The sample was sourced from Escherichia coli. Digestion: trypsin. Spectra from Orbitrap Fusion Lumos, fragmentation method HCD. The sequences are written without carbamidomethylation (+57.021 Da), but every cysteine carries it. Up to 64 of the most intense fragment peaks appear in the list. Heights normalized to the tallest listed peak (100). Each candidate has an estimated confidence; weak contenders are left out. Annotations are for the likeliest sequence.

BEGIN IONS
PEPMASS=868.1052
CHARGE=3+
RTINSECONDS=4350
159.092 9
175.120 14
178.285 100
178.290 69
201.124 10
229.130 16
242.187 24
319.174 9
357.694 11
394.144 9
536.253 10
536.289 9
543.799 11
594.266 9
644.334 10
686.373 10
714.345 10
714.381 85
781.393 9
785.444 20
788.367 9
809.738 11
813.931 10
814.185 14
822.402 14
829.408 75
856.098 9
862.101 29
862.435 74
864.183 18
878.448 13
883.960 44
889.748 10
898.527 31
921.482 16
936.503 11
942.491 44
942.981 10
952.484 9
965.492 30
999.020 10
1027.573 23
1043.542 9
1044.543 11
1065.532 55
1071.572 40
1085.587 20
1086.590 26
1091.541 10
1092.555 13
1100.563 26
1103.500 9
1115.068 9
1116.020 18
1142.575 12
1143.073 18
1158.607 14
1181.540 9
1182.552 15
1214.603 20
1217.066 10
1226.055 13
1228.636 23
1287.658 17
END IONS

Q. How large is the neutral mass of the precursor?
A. In daltons, 2601.294, from (m/z − 1.00728) × 3.

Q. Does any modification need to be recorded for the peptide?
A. No, none.

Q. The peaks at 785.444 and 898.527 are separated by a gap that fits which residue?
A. The observed gap, 113.083, agrees with the residue mass of leucine or isoleucine (L/I), 113.084.

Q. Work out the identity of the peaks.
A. 714.381 = y6 | 829.408 = y7 | 862.435 = precursor-NH3 3+ | 942.491 = y8 | 898.527 = b8 | 862.101 = precursor-H2O 3+ | 1100.563 = y10 | 242.187 = int. KL | 1027.573 = b9 | 1214.603 = y11 | 785.444 = b7 | 1287.658 = b11 | 1158.607 = b10 | 822.402 = b15-NH3 2+ | 175.120 = y1 | 878.448 = b16-H2O 2+ | 357.694 = y6 2+ | 1044.543 = y9 13C | 714.345 = y13-NH3 2+ | 644.334 = b11 2+ | 686.373 = b6 | 1043.542 = y9 | 788.367 = y14 2+

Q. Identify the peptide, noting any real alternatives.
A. TDLDKLVIEMETNGTIDPEEAIR - 99%